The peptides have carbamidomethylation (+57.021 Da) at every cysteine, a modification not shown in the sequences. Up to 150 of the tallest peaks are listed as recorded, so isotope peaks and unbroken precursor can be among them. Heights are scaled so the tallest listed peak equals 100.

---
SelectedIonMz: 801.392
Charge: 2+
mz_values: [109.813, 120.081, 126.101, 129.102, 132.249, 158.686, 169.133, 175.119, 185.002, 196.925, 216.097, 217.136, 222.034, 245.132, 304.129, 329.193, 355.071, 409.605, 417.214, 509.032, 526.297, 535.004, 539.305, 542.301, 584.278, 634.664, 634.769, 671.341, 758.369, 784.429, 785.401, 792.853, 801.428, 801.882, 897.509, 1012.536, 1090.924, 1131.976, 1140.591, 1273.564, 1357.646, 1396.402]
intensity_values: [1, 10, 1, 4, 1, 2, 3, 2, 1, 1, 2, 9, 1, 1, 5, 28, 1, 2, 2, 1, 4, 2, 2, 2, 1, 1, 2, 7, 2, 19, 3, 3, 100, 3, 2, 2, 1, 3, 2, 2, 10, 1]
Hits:
  LMGCQDILENVPGR (99%)
Mods: only the fixed ones
Formula: C66H112N20O22S2
Cleavages seen: 9 of 13
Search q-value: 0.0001
Source protein: Serine/threonine-protein kinase N2 (PKN2, Q16513)
Organism: Homo sapiens
Measured neutral mass: 1600.769 Da
Residues whose order the peaks leave open: L1-M2, G3-C4, N10-V11, P12-G13
Peak identities: 329.193 is y3+ | 784.429 is y7+ | 1357.646 is y12+ | 217.136 is a2+ | 671.341 is y6+ | 1273.564 is b11+ | 897.509 is y8+ | 1140.591 is y10+ | 1012.536 is y9+ | 542.301 is y5+ | 175.119 is y1+ | 245.132 is b2+

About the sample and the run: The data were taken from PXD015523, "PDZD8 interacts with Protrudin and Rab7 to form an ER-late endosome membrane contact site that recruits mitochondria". The analysed material came from Homo sapiens. Sample conditions: strain: HCT116; material: cells; treatment: DSP crosslinking; extract: immunoprecipitation, on-bead tryptic digest. The proteins underwent trypsin digestion. Spectrometer: Q Exactive Plus. Fragment m/z values are singly charged equivalents where a charge could be assigned, and as recorded otherwise.